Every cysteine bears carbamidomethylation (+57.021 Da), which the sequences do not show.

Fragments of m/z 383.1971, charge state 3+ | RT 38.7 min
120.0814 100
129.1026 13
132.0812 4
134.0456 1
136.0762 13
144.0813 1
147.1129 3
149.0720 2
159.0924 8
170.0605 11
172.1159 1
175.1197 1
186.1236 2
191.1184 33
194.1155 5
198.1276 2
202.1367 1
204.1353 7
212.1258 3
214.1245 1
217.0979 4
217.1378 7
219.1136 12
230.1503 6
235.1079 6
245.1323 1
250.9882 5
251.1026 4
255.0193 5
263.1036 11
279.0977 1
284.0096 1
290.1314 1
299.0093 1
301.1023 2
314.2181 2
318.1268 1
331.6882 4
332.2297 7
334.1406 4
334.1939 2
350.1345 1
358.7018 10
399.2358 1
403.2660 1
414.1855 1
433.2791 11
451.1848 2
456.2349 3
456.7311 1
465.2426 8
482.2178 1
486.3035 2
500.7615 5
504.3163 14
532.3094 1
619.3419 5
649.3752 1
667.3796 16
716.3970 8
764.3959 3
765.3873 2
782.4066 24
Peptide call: FAFDYATKKG
Confidence: almost certain, 99%
Modifications: none
Bond coverage: 8 of 9
Source protein: Isocitrate dehydrogenase [NAD] subunit beta, mitochondrial (IDH3B, O43837)
Taxon: Homo sapiens
Order not shown by the fragments: K9-G10
Explained peaks: 120.0814 F immonium; 136.0762 Y immonium; 186.1236 y2-H2O+; 191.1184 a2+; 204.1353 y2+; 219.1136 b2+; 230.1503 internal TK; 235.1079 internal YA; 251.1026 internal DY-CO; 263.1036 internal FD; 279.0977 internal DY; 314.2181 y3-H2O+; 332.2297 y3+; 334.1406 internal AFD; 334.1939 y6++; 350.1345 internal DYA; 433.2791 y4+; 451.1848 internal DYAT; 456.2349 y8-H2O++; 456.7311 y8-NH3++; 465.2426 y8++; 486.3035 y5-H2O+; 500.7615 y9++; 504.3163 y5+; 649.3752 y6-H2O+; 667.3796 y6+; 764.3959 y7-H2O+; 765.3873 y7-NH3+; 782.4066 y7+

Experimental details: Material from Homo sapiens was analysed. Peptides were fragmented with HCD.